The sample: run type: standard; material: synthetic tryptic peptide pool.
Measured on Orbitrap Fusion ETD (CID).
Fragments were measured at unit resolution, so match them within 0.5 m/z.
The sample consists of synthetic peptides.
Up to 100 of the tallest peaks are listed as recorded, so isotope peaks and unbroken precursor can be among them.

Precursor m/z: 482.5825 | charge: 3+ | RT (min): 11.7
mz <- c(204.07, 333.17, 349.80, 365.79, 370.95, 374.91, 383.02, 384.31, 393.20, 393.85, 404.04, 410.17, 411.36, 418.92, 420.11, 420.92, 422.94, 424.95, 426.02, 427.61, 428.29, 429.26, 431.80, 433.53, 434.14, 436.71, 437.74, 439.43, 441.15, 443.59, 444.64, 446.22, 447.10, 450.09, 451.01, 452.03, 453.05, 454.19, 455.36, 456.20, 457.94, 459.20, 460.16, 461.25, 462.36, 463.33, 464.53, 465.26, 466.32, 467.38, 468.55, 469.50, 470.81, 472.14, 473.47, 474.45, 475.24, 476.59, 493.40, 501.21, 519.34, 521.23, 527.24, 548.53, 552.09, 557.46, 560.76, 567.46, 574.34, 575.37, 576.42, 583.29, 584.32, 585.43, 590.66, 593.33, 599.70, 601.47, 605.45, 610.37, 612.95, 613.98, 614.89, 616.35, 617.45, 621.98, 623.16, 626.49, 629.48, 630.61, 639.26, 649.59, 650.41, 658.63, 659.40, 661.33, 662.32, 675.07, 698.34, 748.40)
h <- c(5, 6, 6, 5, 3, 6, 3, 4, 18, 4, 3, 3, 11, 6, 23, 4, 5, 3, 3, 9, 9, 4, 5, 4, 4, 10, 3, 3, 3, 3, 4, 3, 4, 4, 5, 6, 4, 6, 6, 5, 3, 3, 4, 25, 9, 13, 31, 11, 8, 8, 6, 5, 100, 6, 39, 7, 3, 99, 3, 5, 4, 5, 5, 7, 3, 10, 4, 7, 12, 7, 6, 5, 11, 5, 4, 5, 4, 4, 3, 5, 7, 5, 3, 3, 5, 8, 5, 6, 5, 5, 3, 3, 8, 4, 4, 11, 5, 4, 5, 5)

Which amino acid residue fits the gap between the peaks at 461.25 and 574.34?
The observed gap, 113.09, agrees with the residue mass of leucine or isoleucine (L/I), 113.08.

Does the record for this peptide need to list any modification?
None to report.

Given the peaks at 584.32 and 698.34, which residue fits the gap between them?
Measured gap 114.02 versus residue mass 114.04: a match to asparagine (N).

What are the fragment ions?
333.17: y3 +EGK, 461.25: y4 +Q, 574.34: y5 +I, 661.33: y6 +S, 748.40: y7 +S, 584.32: b6, 698.34: b7 +N, 393.20: b8++ +S, 436.71: b9++ +S, 557.46: b11++ +IQ, 650.41: b13++ +EG, 476.59: prec-H2O+++, 462.36: y4 iso1, 585.43: b6 iso1, 662.32: y6 iso1

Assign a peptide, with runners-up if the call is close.
- RVAEAGNSSIQEGK (secure)